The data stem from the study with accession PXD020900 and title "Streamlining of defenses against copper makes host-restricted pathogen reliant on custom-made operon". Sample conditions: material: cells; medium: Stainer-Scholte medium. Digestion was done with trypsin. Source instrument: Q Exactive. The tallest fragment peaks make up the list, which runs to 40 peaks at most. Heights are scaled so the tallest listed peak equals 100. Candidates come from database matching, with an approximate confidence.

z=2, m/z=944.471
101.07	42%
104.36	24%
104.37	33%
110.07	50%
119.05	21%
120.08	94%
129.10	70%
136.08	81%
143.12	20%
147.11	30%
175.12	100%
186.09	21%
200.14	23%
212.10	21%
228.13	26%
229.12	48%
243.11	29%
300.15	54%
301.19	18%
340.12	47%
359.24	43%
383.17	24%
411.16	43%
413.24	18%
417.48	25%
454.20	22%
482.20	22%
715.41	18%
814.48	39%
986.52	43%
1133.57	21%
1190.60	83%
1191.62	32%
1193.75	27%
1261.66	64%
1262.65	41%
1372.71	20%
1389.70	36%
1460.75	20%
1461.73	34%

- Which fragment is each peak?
  y1 +R: 175.12
y3 +LA: 359.24
y6 +QID: 715.41
y7 +V: 814.48
y9 +GD: 986.52
y10 +F: 1133.57
y11 +G: 1190.60
y12 +A: 1261.66
y13 +Q: 1389.70
y14 +A: 1460.75
b3 +GGA: 186.09
b4 +G: 243.11
y13-NH3: 1372.71
b5-NH3: 340.12
b6-NH3: 411.16
b7-NH3: 482.20
int(VQ-CO): 200.14
int(VQ): 228.13
int(ID): 229.12
int(DLA): 300.15
int(IDLA): 413.24
immonium Q: 101.07
immonium F: 120.08

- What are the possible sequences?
  1. GGAGNAAQAGFGDVQIDLAR, probability 0.99

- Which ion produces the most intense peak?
  The annotation at m/z 175.12 is y1, which stands for the last residue (R), charge 1+.

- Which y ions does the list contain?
  y1, y3, y6, y7, y9, y10, y11, y12, y13 and y14.

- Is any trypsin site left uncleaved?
  No missed cleavages.

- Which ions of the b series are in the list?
  b3 and b4.